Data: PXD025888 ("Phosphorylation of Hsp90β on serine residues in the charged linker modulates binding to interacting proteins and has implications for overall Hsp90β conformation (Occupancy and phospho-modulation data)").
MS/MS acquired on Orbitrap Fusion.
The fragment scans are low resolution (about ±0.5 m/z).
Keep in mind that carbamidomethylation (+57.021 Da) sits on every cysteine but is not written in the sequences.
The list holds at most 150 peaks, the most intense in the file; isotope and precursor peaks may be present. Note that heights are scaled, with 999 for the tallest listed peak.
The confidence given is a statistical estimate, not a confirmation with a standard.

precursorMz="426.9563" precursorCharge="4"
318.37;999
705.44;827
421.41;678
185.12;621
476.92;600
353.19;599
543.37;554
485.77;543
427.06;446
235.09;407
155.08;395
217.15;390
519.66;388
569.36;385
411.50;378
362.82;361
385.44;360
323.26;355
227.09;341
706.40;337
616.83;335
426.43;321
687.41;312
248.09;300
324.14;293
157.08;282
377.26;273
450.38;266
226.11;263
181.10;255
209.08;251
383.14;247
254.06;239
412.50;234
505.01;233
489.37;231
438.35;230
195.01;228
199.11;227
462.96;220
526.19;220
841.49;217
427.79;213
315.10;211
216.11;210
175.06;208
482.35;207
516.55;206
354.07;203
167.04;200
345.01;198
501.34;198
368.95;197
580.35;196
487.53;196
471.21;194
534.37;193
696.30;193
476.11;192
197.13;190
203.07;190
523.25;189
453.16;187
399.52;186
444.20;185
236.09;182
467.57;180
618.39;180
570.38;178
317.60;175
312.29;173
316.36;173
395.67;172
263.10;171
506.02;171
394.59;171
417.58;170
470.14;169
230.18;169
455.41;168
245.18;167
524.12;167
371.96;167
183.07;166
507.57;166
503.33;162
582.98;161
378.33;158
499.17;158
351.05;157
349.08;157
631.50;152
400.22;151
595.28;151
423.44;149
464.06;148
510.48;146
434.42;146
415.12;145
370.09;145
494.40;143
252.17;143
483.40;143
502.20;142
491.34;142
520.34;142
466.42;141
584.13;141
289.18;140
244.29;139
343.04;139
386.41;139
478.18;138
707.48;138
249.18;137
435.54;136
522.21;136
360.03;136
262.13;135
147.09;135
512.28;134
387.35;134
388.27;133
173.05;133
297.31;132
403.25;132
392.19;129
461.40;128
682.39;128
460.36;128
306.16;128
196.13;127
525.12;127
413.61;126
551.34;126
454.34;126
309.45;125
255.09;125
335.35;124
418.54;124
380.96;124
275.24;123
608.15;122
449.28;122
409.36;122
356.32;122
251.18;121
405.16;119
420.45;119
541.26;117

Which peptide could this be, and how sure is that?
NENDFDEK(+8)SER(+10)PAK(+8)
Match confidence: 0.99
Other candidates: n/a

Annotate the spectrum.
- 155.08: y1
- 226.11: y2 or b2-H2O
- 323.26: y3
- 362.82: y9+++
- 421.41: y7++
- 485.77: y8++
- 489.37: y4
- 543.37: y9++
- 616.83: y10++
- 618.39: y5
- 705.44: y6
- 706.40: y6 13C
- 841.49: y7

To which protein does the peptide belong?
Mesoderm induction early response protein 1 (MIER1, Q8N108), residues 464 to 477.

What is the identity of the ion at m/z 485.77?
m/z 485.77 corresponds to y8++, i.e. the last 8 residues (EKSERPAK), charge 2+.

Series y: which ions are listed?
y1, y3, y4, y5, y6, y7, y8, y9 and y10.